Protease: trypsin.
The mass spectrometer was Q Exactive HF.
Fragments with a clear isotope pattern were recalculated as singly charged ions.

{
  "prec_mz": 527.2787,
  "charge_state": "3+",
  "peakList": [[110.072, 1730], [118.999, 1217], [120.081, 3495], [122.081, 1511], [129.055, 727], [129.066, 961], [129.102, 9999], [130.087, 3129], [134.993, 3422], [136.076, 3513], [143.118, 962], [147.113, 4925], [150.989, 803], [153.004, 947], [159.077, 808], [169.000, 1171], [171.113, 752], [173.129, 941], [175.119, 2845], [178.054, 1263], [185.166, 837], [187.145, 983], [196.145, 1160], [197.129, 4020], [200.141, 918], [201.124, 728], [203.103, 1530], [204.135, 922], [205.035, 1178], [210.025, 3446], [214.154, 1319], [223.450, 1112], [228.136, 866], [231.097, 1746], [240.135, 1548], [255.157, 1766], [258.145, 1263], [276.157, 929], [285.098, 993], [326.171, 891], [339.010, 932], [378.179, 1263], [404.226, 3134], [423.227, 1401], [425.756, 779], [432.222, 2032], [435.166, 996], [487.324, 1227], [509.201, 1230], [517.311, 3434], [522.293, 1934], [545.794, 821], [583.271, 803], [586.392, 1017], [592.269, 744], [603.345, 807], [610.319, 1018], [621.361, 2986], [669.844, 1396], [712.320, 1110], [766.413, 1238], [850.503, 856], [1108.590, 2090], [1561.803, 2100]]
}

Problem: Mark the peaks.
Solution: y1 = 147.11; y2 = 276.16; y3 = 423.23; y4 = 522.29; y5 = 621.36; y7 = 850.50; y7^2+ = 425.76; y9 = 1108.59; y11^2+ = 669.84; y1-H2O = 129.10; y1-NH3 = 130.09; y2-H2O = 258.15; y5-H2O = 603.35; y9-H2O^2+ = 545.79; y10-H2O^2+ = 610.32; b3-NH3 = 326.17; b5-H2O = 583.27; b6-H2O = 712.32; a2 = 214.15; imm. F = 120.08

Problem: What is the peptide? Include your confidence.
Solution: QLTEEETKVVFEK (very strong, 99%)

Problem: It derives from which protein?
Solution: 60S ribosome subunit biogenesis protein NIP7 (NIP7, Q08962, Saccharomyces cerevisiae), residues 3 to 15.

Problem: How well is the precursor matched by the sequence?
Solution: The m/z calculates to 527.2786, so the error is +0.1 ppm.